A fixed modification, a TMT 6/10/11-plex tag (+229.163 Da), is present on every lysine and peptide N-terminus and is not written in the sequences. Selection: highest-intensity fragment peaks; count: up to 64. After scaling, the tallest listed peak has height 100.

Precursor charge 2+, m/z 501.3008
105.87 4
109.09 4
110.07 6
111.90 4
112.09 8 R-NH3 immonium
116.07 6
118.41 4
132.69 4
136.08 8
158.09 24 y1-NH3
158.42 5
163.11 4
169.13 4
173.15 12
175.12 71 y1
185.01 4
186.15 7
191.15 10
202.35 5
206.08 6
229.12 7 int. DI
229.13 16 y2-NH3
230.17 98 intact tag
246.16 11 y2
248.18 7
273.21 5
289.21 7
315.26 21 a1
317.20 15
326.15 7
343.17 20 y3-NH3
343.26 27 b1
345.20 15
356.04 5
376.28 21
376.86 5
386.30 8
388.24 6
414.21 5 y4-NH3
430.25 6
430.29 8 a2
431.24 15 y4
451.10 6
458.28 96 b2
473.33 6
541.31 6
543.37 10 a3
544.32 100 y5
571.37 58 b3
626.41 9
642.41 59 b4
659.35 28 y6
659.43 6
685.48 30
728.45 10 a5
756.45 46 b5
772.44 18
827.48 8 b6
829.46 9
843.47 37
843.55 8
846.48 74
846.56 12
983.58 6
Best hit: IDIANAR
P(correct): 99%
PTMs: only the fixed ones
Molecular formula: C40[13C]4H77N12[15N]O13
Mass error: +0.2 ppm
Share of listed intensity explained: 63%
Bond coverage: 6 of 6
Precursor neutral mass: 1000.587 Da
Residues the ladder does not order: none

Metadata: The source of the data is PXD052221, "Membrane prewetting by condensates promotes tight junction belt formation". Sample source (organism): Canis lupus familiaris. The proteins underwent trypsin digestion. Instrument: Orbitrap Fusion Lumos.